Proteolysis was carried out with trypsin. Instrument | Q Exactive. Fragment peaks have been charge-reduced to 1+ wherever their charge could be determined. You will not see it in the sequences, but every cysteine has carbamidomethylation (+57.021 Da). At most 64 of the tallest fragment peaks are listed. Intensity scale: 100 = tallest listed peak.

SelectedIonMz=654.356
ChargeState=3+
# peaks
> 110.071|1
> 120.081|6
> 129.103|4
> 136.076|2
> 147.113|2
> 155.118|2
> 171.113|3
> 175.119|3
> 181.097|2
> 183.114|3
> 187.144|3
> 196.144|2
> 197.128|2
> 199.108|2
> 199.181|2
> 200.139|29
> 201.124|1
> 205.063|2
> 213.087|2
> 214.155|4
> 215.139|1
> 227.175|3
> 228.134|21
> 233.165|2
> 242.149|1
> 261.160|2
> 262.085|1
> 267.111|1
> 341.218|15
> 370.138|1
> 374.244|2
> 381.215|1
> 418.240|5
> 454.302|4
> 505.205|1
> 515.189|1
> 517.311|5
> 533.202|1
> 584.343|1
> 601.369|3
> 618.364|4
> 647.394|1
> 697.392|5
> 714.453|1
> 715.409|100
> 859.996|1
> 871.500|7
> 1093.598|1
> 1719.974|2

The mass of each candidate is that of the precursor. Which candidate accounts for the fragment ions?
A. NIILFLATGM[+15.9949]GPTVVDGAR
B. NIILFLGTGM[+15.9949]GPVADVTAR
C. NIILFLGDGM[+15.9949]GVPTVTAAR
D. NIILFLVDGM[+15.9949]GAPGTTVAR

Answer: C, NIILFLGDGM[+15.9949]GVPTVTAAR.

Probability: 0.99
Ions assigned: 120.081 -> imm. F, 171.113 -> int(LG), 175.119 -> y1, 181.097 -> int(PT-H2O), 183.114 -> int(TV-H2O), 197.128 -> int(VP), 199.108 -> int(PT), 199.181 -> int(II-CO), 200.139 -> a2, 201.124 -> int(TV), 205.063 -> int(GM[+15.9949]), 227.175 -> int(II), 228.134 -> b2, 233.165 -> int(LF-CO), 261.160 -> int(LF), 262.085 -> int(GM[+15.9949]G), 341.218 -> b3, 374.244 -> int(ILF), 418.240 -> y4, 454.302 -> b4, 517.311 -> y5, 584.343 -> b5-NH3, 601.369 -> b5, 697.392 -> y7-H2O, 714.453 -> b6, 715.409 -> y7, 871.500 -> y9